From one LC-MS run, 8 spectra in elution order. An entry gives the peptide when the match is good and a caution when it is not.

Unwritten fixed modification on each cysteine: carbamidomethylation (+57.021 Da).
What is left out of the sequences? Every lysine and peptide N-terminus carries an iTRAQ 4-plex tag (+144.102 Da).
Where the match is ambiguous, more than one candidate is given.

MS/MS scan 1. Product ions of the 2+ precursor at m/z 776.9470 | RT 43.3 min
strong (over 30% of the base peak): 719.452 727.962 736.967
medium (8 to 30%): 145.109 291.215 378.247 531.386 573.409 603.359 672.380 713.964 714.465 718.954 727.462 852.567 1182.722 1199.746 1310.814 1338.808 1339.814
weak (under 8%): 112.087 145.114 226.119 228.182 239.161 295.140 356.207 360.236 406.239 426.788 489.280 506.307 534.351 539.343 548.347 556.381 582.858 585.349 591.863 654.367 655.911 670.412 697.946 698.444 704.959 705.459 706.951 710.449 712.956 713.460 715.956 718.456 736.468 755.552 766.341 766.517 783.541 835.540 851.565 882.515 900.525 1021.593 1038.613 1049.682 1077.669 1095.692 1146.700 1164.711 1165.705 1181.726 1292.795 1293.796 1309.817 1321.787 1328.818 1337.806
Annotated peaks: 291.215 is y1 +K, 378.247 is y2 +S, 506.307 is y3 +Q, 603.359 is y4 +P, 573.409 is b2 +KR, 783.541 is b4 +PL, 360.236 is y2-18, 489.280 is y3-17, 585.349 is y4-18, 672.380 is y5-98, 882.515 is y7-98, 1038.613 is y8-98, 556.381 is b2-17, 766.517 is b4-17, 852.567 is b5-98, 426.788 is b5-98^2, 1077.669 is b7-98, 539.343 is b7-98^2, 1164.711 is b8-98, 582.858 is b8-98^2, 755.552 is a4, 727.962 is prec-98^2, 226.119 is PQ internal, 112.087 is imm. R-17, 145.109 is cleaved tag, 1165.705 is b8-98 M+1
Suggested sequence: KRPLS[+79.9663]PQSK - 99%

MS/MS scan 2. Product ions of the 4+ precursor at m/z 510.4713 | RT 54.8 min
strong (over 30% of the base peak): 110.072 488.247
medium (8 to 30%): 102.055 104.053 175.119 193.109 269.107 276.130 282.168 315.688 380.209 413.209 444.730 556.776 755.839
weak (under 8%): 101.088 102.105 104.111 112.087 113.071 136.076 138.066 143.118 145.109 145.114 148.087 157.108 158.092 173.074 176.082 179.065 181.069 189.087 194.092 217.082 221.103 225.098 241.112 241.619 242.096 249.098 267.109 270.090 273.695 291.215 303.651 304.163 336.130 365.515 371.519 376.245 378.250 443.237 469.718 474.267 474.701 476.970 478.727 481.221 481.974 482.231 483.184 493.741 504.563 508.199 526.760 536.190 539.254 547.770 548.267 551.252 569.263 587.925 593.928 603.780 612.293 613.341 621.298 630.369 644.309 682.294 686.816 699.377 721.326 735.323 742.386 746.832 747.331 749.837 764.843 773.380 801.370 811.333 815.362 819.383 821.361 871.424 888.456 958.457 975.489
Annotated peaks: 175.119 is y1 +R, 304.163 is y2 +E, 630.369 is y5 +GLR, 315.688 is y5^2, 380.209 is y6^2 +E, 888.456 is y7 +E, 444.730 is y7^2, 975.489 is y8 +S, 488.247 is y8^2, 556.776 is y9^2 +H, 371.519 is y9^3, 621.298 is y10^2 +E, 686.816 is y11^2 +M, 282.168 is b1 +H, 413.209 is b2 +M, 157.108 is y1-18, 158.092 is y1-17, 443.237 is y3-17, 613.341 is y5-17, 742.386 is y6-17, 871.424 is y7-17, 958.457 is y8-17, 547.770 is y9-18^2, 548.267 is y9-17^2, 612.293 is y10-18^2, 721.326 is y12-98^2, 764.843 is y13-98^2, 482.231 is b3-18, 241.619 is b3-18^2, 569.263 is b4-98, 189.087 is SE-28 internal, 217.082 is SE internal, 225.098 is HS internal, 249.098 is EH-18 internal, 267.109 is EH internal, 483.184 is EHSE internal, 102.055 is imm. E, 104.053 is imm. M, 110.072 is imm. H, 112.087 is imm. R-17, 145.109 is cleaved tag
Suggested sequence: HMSS[+79.9663]MEHSEEGLRER - 60%; else HMS[+79.9663]SMEHSEEGLRER - 40%
These differ only in where the modification sits.

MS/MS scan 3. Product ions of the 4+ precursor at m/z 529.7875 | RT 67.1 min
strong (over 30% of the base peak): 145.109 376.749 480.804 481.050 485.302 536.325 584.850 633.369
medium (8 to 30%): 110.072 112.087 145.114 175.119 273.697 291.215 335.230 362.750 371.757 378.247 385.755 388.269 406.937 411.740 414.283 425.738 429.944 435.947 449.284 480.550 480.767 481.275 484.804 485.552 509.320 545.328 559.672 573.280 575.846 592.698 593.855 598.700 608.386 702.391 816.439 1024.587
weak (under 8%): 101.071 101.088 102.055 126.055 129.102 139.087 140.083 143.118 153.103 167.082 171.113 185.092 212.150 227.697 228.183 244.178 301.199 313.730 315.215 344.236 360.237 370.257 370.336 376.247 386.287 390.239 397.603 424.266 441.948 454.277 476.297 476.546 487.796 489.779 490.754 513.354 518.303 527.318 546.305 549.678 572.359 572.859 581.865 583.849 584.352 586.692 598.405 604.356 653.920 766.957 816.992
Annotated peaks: 291.215 is y1 +K, 378.247 is y2 +S, 449.284 is y3 +A, 633.369 is y5 +PS, 244.178 is b1 +V, 315.215 is b2 +A, 414.283 is b3 +V, 513.354 is b4 +V, 335.230 is b5^2 +R, 425.738 is b6^2 +T[+79.9663], 360.237 is y2-18, 518.303 is y4-18, 702.391 is y6-98, 487.796 is y7-98^2, 584.850 is y9-98^2, 376.749 is b6-98^2, 386.287 is a3, 112.087 is imm. R-17, 145.109 is cleaved tag
Suggested sequence: VAVVRT[+79.9663]PPKS[+79.9663]PSASK - 98%

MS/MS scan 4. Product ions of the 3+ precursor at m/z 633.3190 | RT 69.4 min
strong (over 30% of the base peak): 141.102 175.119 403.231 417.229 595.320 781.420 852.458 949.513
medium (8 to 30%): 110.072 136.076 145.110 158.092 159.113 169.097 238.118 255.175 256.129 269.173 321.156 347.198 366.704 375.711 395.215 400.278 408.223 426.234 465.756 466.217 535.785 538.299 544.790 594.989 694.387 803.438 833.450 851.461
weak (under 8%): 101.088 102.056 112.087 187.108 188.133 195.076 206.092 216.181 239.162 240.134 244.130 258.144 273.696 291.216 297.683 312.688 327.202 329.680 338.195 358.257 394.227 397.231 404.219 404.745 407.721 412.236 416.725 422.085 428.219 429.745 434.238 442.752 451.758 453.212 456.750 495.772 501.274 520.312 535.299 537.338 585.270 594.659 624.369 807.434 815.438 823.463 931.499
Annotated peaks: 175.119 is y1 +R, 538.299 is y4 +SLY, 595.320 is y5 +G, 694.387 is y6 +V, 781.420 is y7 +S, 852.458 is y8 +A, 949.513 is y9 +P, 400.278 is b2 +VR, 537.338 is b3 +H, 269.173 is b3^2, 624.369 is b4 +S, 312.688 is b4^2, 158.092 is y1-17, 321.156 is y2-17, 434.238 is y3-17, 931.499 is y9-18, 520.312 is b3-17, 347.198 is b5-98^2, 375.711 is b6-98^2, 851.461 is b7-98, 426.234 is b7-98^2, 466.217 is b7-18^2, 216.181 is a1, 141.102 is PA-28 internal, 159.113 is SV-28 internal, 169.097 is PA internal, 187.108 is SV internal, 238.118 is GTP-18 internal, 240.134 is ASV-18 internal, 244.130 is SVG internal, 256.129 is GTP internal, 258.144 is ASV internal, 110.072 is imm. H, 112.087 is imm. R-17, 136.076 is imm. Y, 145.110 is cleaved tag
Suggested sequence: VRHSS[+79.9663]GTPASVGSLYR - 95%

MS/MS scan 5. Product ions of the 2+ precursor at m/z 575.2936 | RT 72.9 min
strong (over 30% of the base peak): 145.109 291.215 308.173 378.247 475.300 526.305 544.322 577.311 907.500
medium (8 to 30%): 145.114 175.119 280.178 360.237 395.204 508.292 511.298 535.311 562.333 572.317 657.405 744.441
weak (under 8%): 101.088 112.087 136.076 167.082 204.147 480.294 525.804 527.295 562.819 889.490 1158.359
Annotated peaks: 291.215 is y1 +K, 378.247 is y2 +S, 475.300 is y3 +P, 308.173 is b1 +Y, 395.204 is b2 +S, 508.292 is b3 +L, 360.237 is y2-18, 544.322 is y4-98, 657.405 is y5-98, 744.441 is y6-98, 577.311 is b4-98, 280.178 is a1, 480.294 is a3, 526.305 is prec-98^2, 136.076 is imm. Y, 145.109 is cleaved tag
Suggested sequence: YSLS[+79.9663]PSK - 99%

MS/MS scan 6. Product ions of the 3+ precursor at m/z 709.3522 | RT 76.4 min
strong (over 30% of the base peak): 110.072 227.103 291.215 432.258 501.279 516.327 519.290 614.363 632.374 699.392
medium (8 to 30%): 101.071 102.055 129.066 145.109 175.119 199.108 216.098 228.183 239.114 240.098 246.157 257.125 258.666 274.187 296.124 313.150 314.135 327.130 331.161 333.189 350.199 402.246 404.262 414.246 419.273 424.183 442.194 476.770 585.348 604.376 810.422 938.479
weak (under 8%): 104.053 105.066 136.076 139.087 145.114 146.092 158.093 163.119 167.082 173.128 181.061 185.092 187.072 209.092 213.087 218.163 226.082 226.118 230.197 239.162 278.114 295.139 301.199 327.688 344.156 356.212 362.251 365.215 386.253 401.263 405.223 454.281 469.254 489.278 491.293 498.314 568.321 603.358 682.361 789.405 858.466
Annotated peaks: 291.215 is y1 +K, 419.273 is y2 +Q, 516.327 is y3 +P, 258.666 is y3^2, 246.157 is b1 +T, 333.189 is b2 +S, 432.258 is b3 +V, 519.290 is b4 +S, 632.374 is b5 +L, 858.466 is b7 +PE, 274.187 is y1-17, 401.263 is y2-18, 402.246 is y2-17, 498.314 is y3-18, 585.348 is y4-98, 699.392 is y5-98, 350.199 is y5-98^2, 414.246 is b3-18, 501.279 is b4-18, 614.363 is b5-18, 218.163 is a1, 404.262 is a3, 491.293 is a4, 604.376 is a5, 199.108 is PE-28 internal, 209.092 is PE-18 internal, 216.098 is SQ internal, 226.118 is PQ internal, 227.103 is PE internal, 257.125 is QQ internal, 296.124 is PES-18 internal, 314.135 is PES internal, 344.156 is SQQ internal, 442.194 is PESQ internal, 101.071 is imm. Q, 102.055 is imm. E, 145.109 is cleaved tag
Suggested sequence: TSVSLPESQQQNS[+79.9663]PQK - 99%

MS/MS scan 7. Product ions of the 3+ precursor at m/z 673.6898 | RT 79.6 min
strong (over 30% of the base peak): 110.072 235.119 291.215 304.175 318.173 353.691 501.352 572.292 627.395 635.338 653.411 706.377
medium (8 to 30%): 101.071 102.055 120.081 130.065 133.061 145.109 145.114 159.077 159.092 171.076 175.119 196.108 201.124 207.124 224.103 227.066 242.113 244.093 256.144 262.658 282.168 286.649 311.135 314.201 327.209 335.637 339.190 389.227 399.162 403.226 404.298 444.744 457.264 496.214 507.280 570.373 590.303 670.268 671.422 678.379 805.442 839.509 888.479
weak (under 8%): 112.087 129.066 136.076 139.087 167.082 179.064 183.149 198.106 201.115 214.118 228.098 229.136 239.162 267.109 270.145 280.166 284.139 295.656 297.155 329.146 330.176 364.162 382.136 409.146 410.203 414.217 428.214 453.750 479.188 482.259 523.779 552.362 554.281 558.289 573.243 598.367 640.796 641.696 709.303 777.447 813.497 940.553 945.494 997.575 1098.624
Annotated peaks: 291.215 is y1 +K, 404.298 is y2 +I, 501.352 is y3 +P, 282.168 is b1 +H, 339.190 is b2 +G, 507.280 is b4 +PA, 635.338 is b5 +Q, 318.173 is b5^2, 706.377 is b6 +A, 353.691 is b6^2, 805.442 is b7 +V, 403.226 is b7^2, 453.750 is b8^2 +T, 482.259 is b9^2 +G, 570.373 is y4-98, 671.422 is y5-98, 888.479 is b8-18, 444.744 is b8-18^2, 945.494 is b9-18, 523.779 is b10-18^2, 678.379 is a6, 777.447 is a7, 159.077 is TG internal, 201.124 is VT internal, 297.155 is PAQ internal, 479.188 is TS[+79.9663]PI internal, 101.071 is imm. Q, 110.072 is imm. H, 145.109 is cleaved tag
Suggested sequence: HGPAQAVTGTSVTS[+79.9663]PIK - 85%; else HGPAQAVTGT[+79.9663]SVTSPIK - 10%
These differ only in where the modification sits.

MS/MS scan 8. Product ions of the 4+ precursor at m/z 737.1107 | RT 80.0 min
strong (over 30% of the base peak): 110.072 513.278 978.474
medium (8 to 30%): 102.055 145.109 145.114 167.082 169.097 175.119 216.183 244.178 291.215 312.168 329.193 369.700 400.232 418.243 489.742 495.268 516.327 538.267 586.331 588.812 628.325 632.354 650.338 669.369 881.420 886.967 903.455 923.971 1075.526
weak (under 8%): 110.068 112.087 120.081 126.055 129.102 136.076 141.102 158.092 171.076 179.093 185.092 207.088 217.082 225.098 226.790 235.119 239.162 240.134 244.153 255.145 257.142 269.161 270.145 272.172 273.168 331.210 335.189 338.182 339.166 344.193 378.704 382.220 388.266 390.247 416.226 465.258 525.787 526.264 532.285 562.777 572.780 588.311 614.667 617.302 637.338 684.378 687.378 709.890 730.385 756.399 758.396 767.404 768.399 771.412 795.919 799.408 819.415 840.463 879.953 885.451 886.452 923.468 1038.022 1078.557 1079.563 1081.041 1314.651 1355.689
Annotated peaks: 175.119 is y1 +R, 329.193 is y3 +PG, 416.226 is y4 +S, 513.278 is y5 +P, 257.142 is y5^2, 650.338 is y6 +H, 881.420 is y9 +GSS, 978.474 is y10 +P, 489.742 is y10^2, 1075.526 is y11 +P, 538.267 is y11^2, 244.178 is b1 +V, 331.210 is b2 +S, 418.243 is b3 +S, 586.331 is b5 +PA, 687.378 is b6 +T, 903.455 is b8 +SE, 709.890 is b12^2, 767.404 is b13^2 +D, 795.919 is b14^2 +G, 158.092 is y1-17, 312.168 is y3-17, 495.268 is y5-18, 572.780 is y12-98^2, 1314.651 is y14-98, 879.953 is y17-98^2, 923.468 is y18-98^2, 1081.041 is y21-98^2, 400.232 is b3-18, 669.369 is b6-18, 756.399 is b7-18, 885.451 is b8-18, 758.396 is b13-18^2, 886.967 is b16-98^2, 216.183 is a1, 390.247 is a3, 141.102 is PA-28 internal, 167.082 is SP-18 internal, 169.097 is PA internal, 185.092 is SP internal, 207.088 is SH-18 internal, 217.082 is SE internal, 225.098 is SH internal, 235.119 is HP internal, 270.145 is PAT internal, 339.166 is PPGS internal, 516.327 is VSGK internal, 532.285 is SGKD internal, 102.055 is imm. E, 110.072 is imm. H, 112.087 is imm. R-17, 145.109 is cleaved tag, 886.452 is b8-18 M+1, 923.971 is y18-98^2 M+1
Suggested sequence: VSSPATSEVSGKDGLS[+79.9663]PPGSSHPSPGR - 99%

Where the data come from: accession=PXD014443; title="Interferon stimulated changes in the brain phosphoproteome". The sample was taken from Mus musculus. Experimental condition: material: primary astrocytes; extract: singly phosphorylated peptides; fraction: 2. Proteins were subjected to digestion with trypsin. For these measurements the instrument was Q Exactive.